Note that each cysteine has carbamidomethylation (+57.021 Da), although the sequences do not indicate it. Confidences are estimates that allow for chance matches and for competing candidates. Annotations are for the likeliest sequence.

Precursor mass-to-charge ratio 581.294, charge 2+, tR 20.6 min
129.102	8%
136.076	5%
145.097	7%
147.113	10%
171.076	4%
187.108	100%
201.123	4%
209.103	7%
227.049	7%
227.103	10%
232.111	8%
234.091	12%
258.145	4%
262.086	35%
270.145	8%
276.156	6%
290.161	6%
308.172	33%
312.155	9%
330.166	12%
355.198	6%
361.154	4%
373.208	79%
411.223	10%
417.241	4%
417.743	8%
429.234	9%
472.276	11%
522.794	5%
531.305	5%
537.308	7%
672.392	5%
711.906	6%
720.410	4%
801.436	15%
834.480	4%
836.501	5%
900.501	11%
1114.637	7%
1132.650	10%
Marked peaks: 129.102 = y1-H2O, 147.113 = y1, 234.091 = a2, 258.145 = y2-H2O, 262.086 = b2, 276.156 = y2, 312.155 = int. VET-H2O, 330.166 = int. VET, 355.198 = y3-H2O, 361.154 = b3, 373.208 = y3, 429.234 = int. VETV, 472.276 = y4, 672.392 = y6, 801.436 = y7, 900.501 = y8
Assignment: TCVETVVPEK (secure)
Mods: only the fixed ones | Elemental formula: C49H84N12O18S | Matched intensity: 46% | Cleavages seen: 7 of 9 | Order not shown by the fragments: T1-C2, T5-V6

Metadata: The sample is from Homo sapiens. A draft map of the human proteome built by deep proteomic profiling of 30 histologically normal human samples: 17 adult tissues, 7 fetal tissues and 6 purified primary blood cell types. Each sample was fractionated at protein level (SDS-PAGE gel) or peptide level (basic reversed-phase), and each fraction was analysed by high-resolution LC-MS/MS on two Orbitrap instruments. Sample details: clinical group: histologically normal; time: adult; material: monocytes; extract: basic reversed-phase peptide fractionation; method: basic reversed-phase fractionation, LTQ Orbitrap Elite; fraction: 14. Dissociation method: HCD.